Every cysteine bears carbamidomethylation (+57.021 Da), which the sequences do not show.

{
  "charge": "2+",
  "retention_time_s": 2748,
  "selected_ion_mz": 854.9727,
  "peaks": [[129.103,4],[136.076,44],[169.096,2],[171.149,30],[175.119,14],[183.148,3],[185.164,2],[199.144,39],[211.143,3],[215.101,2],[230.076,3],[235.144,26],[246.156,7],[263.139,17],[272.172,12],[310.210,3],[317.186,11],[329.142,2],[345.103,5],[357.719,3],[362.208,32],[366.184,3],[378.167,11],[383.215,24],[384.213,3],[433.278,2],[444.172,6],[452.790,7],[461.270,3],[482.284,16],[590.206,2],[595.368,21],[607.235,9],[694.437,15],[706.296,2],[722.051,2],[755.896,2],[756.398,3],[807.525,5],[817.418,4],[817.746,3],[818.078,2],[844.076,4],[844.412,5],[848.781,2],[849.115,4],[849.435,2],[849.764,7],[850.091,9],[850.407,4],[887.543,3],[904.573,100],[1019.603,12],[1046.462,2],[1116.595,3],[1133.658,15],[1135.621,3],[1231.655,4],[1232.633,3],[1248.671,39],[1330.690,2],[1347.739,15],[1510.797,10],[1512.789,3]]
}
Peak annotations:
y1 +R: 175.119
y2 +A: 246.156
y3 +H: 383.215
y4 +V: 482.284
y5 +L: 595.368
y6 +V: 694.437
y7 +I: 807.525
y8 +P: 904.573
y8++: 452.790
y9 +D: 1019.603
y11 +DN: 1248.671
y12 +V: 1347.739
y13 +Y: 1510.797
b2 +VV: 199.144
b3 +Y: 362.208
y3-NH3: 366.184
y8-NH3: 887.543
y11-NH3: 1231.655
a2: 171.149
internal-PI-CO: 183.148
internal-PI: 211.143
internal-VD: 215.101
internal-DN: 230.076
internal-VY-CO: 235.144
internal-VY: 263.139
internal-PIV: 310.210
internal-DND: 345.103
internal-YVD: 378.167
internal-VDND: 444.172
imm(Y): 136.076
Peptide matches:
* VVYVDNDPIVLVHAR | confident, 99%
Mods: none; Elemental formula: C78H125N21O22; Precursor mass error: +0.0 ppm; Matched intensity: 79%; Bond coverage: 12 of 14; Protein: Methyltransferase (FRAAL4035, Q0RIJ1); Measured neutral mass: 1707.931 Da

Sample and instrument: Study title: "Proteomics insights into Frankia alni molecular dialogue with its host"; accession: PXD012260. Sample from Frankia alni ACN14a. Experimental condition: strain: ACN14a. The peptides come from proteins digested with trypsin. Recorded on Q Exactive.